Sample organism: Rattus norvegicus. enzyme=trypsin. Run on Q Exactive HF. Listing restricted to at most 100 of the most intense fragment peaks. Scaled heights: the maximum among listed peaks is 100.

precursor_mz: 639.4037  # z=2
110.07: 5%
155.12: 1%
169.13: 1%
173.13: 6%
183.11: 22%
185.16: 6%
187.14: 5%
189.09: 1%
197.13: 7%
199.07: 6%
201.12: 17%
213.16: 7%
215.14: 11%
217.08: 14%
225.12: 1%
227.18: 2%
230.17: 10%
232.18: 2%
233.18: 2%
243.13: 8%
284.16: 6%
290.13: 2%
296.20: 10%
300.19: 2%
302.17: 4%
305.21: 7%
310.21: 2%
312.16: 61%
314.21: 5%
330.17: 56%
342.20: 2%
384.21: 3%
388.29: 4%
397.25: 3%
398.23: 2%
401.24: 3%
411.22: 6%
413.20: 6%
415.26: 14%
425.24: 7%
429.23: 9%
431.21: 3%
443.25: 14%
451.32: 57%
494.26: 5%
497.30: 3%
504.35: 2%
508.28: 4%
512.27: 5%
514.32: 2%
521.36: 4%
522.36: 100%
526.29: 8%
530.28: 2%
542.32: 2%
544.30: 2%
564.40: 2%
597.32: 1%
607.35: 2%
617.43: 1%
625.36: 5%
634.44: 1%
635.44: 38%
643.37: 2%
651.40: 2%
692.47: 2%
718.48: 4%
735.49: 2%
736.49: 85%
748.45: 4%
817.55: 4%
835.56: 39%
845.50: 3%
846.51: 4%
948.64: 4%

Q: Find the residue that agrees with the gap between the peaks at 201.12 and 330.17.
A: Spacing 129.05 -> glutamate (E), residue mass 129.04.

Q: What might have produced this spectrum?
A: LSEIVTLAK(tmtpro) [high]

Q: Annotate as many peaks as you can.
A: 451.32 -> y1+ +K(tmtpro) | 522.36 -> y2+ +A | 635.44 -> y3+ +L | 736.49 -> y4+ +T | 835.56 -> y5+ +V | 948.64 -> y6+ +I | 201.12 -> b2+ +LS | 330.17 -> b3+ +E | 443.25 -> b4+ +I | 542.32 -> b5+ +V | 643.37 -> b6+ +T | 504.35 -> y2-H2O+ | 617.43 -> y3-H2O+ | 718.48 -> y4-H2O+ | 817.55 -> y5-H2O+ | 183.11 -> b2-H2O+ | 312.16 -> b3-H2O+ | 425.24 -> b4-H2O+ | 625.36 -> b6-H2O+ | 173.13 -> a2+ | 302.17 -> a3+ | 415.26 -> a4+ | 514.32 -> a5+ | 185.16 -> internal IV-CO | 187.14 -> internal TL-CO | 189.09 -> internal SE-CO | 197.13 -> internal TL-H2O | 199.07 -> internal SE-H2O | 213.16 -> internal IV | 215.14 -> internal TL | 217.08 -> internal SE | 225.12 -> internal EI-H2O | 243.13 -> internal EI | 296.20 -> internal IVT-H2O | 314.21 -> internal IVT | 342.20 -> internal EIV | 429.23 -> internal SEIV | 305.21 -> intact tag

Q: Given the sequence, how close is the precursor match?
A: Theory gives m/z 639.4036; the error is then +0.1 ppm.

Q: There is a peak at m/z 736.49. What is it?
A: m/z 736.49 represents y4+, namely the last 4 residues (TLAK), charge 1+.

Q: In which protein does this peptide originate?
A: Succinate--CoA ligase [ADP-forming] subunit beta, mitochondrial (Sucla2, A0A8I6A1U8), residues 431 to 439.